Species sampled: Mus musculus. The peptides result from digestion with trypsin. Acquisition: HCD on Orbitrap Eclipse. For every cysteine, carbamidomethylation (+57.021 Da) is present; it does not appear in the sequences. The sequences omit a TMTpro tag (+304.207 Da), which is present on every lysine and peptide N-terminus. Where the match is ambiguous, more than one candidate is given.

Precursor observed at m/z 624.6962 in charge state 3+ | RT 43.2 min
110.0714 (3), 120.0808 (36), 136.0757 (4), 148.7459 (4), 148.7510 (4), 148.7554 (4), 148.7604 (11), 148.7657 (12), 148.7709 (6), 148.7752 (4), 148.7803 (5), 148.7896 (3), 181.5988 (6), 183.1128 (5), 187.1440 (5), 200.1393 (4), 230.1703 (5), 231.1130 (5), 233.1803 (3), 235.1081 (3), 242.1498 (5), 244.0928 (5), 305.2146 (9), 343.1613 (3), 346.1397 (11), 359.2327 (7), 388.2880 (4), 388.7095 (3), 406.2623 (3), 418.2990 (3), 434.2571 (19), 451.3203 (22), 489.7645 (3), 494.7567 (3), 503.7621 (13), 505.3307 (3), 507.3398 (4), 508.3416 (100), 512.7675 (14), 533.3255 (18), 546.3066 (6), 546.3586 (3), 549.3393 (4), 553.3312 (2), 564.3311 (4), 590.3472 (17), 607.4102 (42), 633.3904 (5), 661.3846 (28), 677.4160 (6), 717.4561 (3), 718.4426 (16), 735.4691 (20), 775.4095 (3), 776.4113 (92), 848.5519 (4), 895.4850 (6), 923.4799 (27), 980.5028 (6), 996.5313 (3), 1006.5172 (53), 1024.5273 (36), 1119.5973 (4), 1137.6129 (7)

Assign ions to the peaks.
imm(F) at 120.08; int(IQ) at 242.15; int(GAD) at 244.09; whole tag at 305.21; int(VGAD) at 343.16; a1 at 406.26; b1 at 434.26; y1 at 451.32; a2 at 505.33; y2 at 508.34; b2 at 533.33; b3 at 590.35; y3 at 607.41; a4 at 633.39; b4 at 661.38; y4-H2O at 717.46; y4-NH3 at 718.44; y4 at 735.47; b5 at 776.41; y5 at 848.55; a6 at 895.49; b6 at 923.48; a7 at 996.53; b7-H2O at 1006.52; b7 at 1024.53; b8-H2O at 1119.60; b8 at 1137.61

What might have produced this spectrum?
1. EVGADFTIQVGK (very strong)

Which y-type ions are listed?
y1, y2, y3, y4 and y5.

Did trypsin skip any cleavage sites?
Count: 0.